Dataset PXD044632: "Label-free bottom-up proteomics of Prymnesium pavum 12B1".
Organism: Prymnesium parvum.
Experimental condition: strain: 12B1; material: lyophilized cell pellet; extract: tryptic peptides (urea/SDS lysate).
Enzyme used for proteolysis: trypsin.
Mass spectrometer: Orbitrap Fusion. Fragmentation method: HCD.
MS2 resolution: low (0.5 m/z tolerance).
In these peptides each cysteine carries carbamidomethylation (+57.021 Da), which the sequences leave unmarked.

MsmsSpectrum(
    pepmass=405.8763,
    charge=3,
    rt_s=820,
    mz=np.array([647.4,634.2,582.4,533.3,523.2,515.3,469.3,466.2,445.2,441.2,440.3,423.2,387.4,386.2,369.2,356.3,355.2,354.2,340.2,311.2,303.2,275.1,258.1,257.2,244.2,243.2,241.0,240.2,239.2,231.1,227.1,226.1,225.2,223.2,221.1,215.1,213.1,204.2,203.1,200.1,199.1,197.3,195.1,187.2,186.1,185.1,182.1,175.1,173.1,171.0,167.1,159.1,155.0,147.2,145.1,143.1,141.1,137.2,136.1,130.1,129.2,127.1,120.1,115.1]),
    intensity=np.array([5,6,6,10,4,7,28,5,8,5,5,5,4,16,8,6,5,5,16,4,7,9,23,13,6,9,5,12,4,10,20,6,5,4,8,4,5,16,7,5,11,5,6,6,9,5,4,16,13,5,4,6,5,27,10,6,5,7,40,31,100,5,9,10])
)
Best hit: GGKPELTEEQK (confident)
Modifications: none; Precursor error: -5.9 ppm; Share of listed intensity explained: 38%; Cleavages seen: 8 of 10; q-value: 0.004; From protein: EF-hand domain-containing protein (AB1Y20_008037, A0AB34IT87); Residues: 16-26; Taxon: Prymnesium parvum; Measured neutral mass: 1214.607 Da
Annotated peaks: b2+ at 115.1, y1-H2O+ at 129.2, y1+ at 147.2, b3-H2O+ at 225.2, b3+ at 243.2, y2-H2O+ at 257.2, y2+ at 275.1, b4+ at 340.2, y3-H2O+ at 386.2, y3-H2O+ iso1 at 387.4, b5+ at 469.3, y4-H2O+ at 515.3, y4+ at 533.3, b6+ at 582.4